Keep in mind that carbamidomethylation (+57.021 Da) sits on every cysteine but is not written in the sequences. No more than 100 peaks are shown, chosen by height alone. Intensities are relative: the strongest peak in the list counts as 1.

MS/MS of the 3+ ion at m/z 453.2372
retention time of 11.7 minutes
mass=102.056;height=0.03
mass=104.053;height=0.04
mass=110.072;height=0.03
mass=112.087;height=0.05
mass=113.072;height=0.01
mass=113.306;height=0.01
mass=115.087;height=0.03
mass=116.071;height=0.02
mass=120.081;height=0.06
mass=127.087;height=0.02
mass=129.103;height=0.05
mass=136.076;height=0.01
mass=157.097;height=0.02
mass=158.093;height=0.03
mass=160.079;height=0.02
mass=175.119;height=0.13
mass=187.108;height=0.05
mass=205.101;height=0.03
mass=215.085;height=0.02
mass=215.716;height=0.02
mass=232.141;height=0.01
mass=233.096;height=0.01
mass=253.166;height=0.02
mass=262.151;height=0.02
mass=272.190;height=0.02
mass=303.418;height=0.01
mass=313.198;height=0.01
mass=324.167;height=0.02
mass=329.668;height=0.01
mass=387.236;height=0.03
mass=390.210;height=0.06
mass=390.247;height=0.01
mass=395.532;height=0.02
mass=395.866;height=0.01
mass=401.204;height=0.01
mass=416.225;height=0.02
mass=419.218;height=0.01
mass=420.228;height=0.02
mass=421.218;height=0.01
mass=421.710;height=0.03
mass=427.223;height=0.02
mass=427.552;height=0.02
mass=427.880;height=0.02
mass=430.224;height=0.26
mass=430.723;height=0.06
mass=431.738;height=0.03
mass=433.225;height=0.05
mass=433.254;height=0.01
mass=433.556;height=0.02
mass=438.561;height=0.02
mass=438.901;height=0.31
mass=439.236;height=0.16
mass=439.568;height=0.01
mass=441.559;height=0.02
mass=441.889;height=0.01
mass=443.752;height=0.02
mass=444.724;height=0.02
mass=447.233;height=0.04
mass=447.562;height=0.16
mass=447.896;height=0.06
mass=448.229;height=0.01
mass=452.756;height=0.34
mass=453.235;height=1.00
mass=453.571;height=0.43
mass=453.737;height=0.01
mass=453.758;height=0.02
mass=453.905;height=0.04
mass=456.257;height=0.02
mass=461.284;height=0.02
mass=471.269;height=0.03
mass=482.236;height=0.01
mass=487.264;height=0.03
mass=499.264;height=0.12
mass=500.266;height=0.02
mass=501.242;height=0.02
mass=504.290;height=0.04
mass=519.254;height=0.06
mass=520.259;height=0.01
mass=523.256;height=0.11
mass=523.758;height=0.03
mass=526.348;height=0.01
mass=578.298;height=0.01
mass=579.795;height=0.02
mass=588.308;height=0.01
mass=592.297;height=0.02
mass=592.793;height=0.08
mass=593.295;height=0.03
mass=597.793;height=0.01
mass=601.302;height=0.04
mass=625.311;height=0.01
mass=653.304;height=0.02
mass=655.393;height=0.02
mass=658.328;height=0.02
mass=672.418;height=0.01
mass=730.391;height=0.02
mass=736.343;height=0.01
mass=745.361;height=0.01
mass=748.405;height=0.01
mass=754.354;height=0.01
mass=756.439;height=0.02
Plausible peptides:
* [+43.0058]-LRGEPSREGTGR | 0.85
Modifications: carbamylation on the N-terminus | Formula: C53H92N22O20 | Calculated mass: 1356.6858 Da | Mass error: +2.9 ppm | Intensity explained: 61% | Backbone bonds with an ion: 7 of 11 | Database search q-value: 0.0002 | From protein: Amine oxidase, flavin-containing (NITINOP_0921, A0A0S4KRQ6) | Location: 258-269 | Taxon: Candidatus Nitrospira | Observed mass: 1356.690 Da
Explained peaks: 102.056 = immonium E, 112.087 = immonium R-17, 129.103 = a1, 157.097 = b1, 158.093 = y1-17, 175.119 = y1, 232.141 = y2, 313.198 = b2, 329.668 = y6-17^2, 390.210 = y4, 401.204 = y11^3, 420.228 = b7^2, 421.218 = y8-18^2, 421.710 = y8-17^2, 430.224 = y8^2, 430.723 = y8^2 isotope, 447.233 = precursor-18^3, 447.562 = precursor-17^3, 447.896 = precursor-17^3 isotope, 448.229 = precursor-17^3 2nd isotope, 453.235 = precursor^3, 453.571 = precursor^3 isotope, 453.905 = precursor^3 2nd isotope, 471.269 = a4, 482.236 = b4-17, 499.264 = b4, 500.266 = b4 isotope, 501.242 = y5-18, 519.254 = y5, 520.259 = y5 isotope, 523.256 = y10^2, 523.758 = y10^2 isotope, 592.297 = b11^2, 592.793 = y11-17^2, 593.295 = y11-17^2 isotope, 601.302 = y11^2, 658.328 = y6-17, 745.361 = y7-17

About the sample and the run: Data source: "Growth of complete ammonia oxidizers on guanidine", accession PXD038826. The biological material was derived from Candidatus Nitrospira inopinata. Proteolysis: trypsin. Instrument: Q Exactive HF; fragmentation: HCD.